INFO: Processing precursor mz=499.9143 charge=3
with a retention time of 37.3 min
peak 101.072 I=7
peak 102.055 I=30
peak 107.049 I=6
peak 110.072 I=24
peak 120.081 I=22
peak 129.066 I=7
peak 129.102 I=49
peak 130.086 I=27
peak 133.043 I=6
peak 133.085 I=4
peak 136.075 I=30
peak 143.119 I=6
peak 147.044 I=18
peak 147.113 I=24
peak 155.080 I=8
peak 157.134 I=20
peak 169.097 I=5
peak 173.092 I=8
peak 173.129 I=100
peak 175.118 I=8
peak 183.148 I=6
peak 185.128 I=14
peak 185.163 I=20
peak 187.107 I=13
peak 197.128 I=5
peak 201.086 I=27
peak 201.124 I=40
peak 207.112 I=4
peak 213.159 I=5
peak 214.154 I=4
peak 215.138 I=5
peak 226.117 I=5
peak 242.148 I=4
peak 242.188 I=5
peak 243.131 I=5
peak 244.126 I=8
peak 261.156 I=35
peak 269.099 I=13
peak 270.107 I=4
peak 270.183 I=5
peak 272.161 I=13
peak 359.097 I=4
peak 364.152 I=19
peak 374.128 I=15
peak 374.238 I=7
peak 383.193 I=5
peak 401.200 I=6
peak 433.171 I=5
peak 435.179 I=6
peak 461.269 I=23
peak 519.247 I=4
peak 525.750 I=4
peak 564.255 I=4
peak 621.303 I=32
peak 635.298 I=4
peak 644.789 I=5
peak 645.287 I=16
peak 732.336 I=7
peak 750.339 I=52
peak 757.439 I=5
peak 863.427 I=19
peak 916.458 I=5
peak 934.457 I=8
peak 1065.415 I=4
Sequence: SIAEYAIEC(+57.02)SLNK (confidence 99%)
Modified residues: carbamidomethylation on C9
Elemental formula: C64H104N16O23S
Error: +2.0 ppm
Explained intensity: 68%
Backbone bonds with an ion: 11 of 12
Identified fragments:
- 147.11: y1
- 261.16: y2
- 374.24: y3
- 461.27: y4
- 621.30: y5
- 750.34: y6
- 863.43: y7
- 934.46: y8
- 201.12: b2
- 272.16: b3
- 401.20: b4
- 564.26: b5
- 635.30: b6
- 129.10: y1-H2O
- 130.09: y1-NH3
- 244.13: y2-NH3
- 732.34: y6-H2O
- 916.46: y8-H2O
- 383.19: b4-H2O
- 173.13: a2
- 157.13: internal IA-CO
- 173.09: internal AE-CO
- 185.13: internal IA
- 201.09: internal AE
- 215.14: internal IE-CO
- 243.13: internal IE
- 102.06: imm(E)
- 133.04: imm(C(cam))
- 136.08: imm(Y)

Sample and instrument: Origin (species): Bacillus subtilis. The sample: strain: NCIB3610. The protein sample was treated with trypsin for digestion. Acquisition was done on Q Exactive.